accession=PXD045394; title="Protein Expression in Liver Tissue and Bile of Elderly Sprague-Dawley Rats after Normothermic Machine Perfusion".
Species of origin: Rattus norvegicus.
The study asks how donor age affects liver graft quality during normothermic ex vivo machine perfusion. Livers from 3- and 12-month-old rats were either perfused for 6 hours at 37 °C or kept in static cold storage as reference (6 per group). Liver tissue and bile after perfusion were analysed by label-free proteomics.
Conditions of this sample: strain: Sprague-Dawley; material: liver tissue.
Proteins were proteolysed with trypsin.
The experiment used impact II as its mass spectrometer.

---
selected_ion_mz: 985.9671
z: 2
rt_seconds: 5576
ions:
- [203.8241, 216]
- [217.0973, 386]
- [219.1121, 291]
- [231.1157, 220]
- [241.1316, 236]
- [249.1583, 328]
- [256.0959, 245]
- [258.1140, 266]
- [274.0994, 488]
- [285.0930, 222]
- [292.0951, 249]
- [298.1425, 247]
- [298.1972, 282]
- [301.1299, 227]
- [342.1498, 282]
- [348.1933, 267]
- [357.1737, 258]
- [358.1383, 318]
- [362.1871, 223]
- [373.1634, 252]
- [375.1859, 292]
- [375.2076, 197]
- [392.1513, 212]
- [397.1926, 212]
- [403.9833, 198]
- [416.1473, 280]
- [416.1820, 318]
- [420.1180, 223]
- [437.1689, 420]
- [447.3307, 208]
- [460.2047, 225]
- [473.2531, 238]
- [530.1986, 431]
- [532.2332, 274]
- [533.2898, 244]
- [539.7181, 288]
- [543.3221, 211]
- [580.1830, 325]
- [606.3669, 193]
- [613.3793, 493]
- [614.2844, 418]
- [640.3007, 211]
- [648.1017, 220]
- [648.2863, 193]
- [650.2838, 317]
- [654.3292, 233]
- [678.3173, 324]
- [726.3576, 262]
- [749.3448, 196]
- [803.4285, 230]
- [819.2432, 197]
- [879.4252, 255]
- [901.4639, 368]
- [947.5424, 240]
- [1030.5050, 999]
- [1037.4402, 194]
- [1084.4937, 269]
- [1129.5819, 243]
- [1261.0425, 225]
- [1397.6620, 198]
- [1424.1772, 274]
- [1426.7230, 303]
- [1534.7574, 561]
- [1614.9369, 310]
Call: DSAYLYEVEEEVGQAIR
Match confidence: fair
Precursor neutral mass: 1969.920 Da
Assigned peaks: y8 (901.46); y9 (1030.51); y10 (1129.58); y13 (1534.76); b3 (274.10); b5-H2O (532.23)